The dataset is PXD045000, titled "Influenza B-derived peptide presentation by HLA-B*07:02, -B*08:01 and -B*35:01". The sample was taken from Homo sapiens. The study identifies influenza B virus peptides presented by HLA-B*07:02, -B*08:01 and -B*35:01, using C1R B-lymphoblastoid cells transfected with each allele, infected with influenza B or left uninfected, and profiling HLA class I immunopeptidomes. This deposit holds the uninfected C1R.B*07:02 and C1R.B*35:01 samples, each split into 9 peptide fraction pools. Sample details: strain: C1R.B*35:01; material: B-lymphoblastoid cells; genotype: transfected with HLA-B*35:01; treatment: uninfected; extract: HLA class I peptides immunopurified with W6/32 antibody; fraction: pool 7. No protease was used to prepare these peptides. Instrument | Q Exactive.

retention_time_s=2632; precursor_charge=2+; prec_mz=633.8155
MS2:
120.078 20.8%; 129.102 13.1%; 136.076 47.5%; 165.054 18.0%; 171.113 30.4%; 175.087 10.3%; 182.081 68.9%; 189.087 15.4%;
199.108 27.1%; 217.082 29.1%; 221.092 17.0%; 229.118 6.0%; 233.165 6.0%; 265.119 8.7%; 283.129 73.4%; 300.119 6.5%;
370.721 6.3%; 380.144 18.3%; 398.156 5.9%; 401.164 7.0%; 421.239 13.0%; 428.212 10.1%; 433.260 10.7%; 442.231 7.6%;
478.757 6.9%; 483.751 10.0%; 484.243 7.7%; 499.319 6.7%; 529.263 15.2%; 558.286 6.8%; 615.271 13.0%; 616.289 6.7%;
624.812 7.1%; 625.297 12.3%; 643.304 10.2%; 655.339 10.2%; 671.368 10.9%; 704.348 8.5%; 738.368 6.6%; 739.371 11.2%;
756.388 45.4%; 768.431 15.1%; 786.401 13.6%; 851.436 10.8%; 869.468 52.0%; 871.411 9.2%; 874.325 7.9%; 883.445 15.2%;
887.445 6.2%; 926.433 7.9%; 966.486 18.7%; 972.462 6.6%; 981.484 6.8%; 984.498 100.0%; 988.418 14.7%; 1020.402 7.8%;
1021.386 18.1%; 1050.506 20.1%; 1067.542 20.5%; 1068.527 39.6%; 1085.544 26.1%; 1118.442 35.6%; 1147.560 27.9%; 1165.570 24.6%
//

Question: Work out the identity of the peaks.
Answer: y1+ +Y at 182.081 | y2+ +T at 283.129 | y3+ +D at 398.156 | y6+ +NLL at 738.368 | y8+ +DK at 981.484 | y9+ +S at 1068.527 | y10+ +P at 1165.570 | b2+ +TP at 199.108 | b4+ +SD at 401.164 | b5+ +K at 529.263 | b6+ +N at 643.304 | b7+ +L at 756.388 | b8+ +L at 869.468 | b9+ +D at 984.498 | b10+ +T at 1085.544 | y2-H2O+ at 265.119 | y3-H2O+ at 380.144 | y9-H2O+ at 1050.506 | y10-H2O+ at 1147.560 | b7-NH3+ at 739.371 | b9-H2O+ at 966.486 | b9-H2O++ at 483.751 | b9-NH3++ at 484.243 | b10-H2O+ at 1067.542 | a2+ at 171.113 | p-H2O++ at 624.812 | p-NH3++ at 625.297 | internal-DT-CO at 189.087 | internal-DT at 217.082 | internal-LD at 229.118 | internal-PSD at 300.119 | internal-PSDK at 428.212 | internal-PSDKNL at 655.339 | Y immonium at 136.076

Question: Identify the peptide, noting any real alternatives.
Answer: TPSDKNLLDTY
Reliability: 0.99

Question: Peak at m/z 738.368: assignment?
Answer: At m/z 738.368: y6+, corresponding to the last 6 residues (NLLDTY), charge 1+.

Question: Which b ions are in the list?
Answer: b2, b4, b5, b6, b7, b8, b9 and b10.

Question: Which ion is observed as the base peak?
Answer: For m/z 984.498, the assignment is b9+: the first 9 residues (TPSDKNLLD), charge 1+.